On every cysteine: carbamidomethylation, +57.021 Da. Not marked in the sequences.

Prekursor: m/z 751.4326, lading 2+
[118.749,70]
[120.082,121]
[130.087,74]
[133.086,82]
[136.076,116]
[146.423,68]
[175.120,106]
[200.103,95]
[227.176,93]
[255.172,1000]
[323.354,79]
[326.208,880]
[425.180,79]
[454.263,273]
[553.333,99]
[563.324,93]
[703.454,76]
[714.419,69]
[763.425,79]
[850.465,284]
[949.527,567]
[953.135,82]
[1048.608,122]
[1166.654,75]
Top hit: [Formyl]-LIAQVVSSITSSLR, fairly high, 90%
Modified residues: formylation on the N-terminus
Mass error: -0.3 ppm
Share of listed intensity explained: 79%
Bond coverage: 8 of 13
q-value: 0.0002
Protein: Tubulin alpha chain (SMACR_04628, A0A8S9A4Y9)
Position in protein: 231-244
Neutral mass: 1500.851 Da
Explained peaks:
- 175.120: y1+
- 563.324: y5+
- 763.425: y7+
- 850.465: y8+
- 949.527: y9+
- 1048.608: y10+
- 255.172: b2+
- 326.208: b3+
- 454.263: b4+
- 553.333: b5+
- 227.176: a2+
- 200.103: AQ internal

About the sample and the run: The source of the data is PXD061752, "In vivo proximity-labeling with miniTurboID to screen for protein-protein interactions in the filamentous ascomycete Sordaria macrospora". The biological source of the sample is Sordaria macrospora. Recorded for this sample: material: mycelium, biotin affinity-enriched proteins; medium: Biomalt maize medium. Digestion: trypsin. The experiment used Q Exactive HF as its mass spectrometer. Note that fragments of known charge are reported as if singly charged.